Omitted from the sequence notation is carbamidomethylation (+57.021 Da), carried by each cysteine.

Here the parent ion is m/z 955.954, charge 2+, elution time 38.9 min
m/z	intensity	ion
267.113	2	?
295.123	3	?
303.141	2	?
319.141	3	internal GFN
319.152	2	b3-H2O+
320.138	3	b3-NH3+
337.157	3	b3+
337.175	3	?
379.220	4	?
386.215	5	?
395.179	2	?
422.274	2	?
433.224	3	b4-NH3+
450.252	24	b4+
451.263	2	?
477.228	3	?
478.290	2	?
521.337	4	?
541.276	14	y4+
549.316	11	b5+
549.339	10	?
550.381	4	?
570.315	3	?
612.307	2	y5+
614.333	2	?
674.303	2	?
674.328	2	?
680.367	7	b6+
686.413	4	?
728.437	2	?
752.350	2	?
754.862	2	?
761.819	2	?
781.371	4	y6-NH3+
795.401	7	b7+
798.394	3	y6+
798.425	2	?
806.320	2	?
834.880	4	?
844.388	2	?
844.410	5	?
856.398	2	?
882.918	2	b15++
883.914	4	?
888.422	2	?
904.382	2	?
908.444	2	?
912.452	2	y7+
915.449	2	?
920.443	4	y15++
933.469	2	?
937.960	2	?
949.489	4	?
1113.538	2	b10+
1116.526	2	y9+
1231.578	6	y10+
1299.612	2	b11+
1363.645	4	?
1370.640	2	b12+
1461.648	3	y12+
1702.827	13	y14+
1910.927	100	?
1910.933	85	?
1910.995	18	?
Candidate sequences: {"AHQLVMDGFNWAHEQK": "very high, 99%"}
Mods: none
Chemical formula: C85H123N25O24S
Calculated monoisotopic mass: 1909.8894 Da
Bond coverage: 12 of 15
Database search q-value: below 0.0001
Observed mass: 1909.893 Da

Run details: Sample species: Arabidopsis thaliana. Cleaved with trypsin. Setup: timsTOF Pro, CID.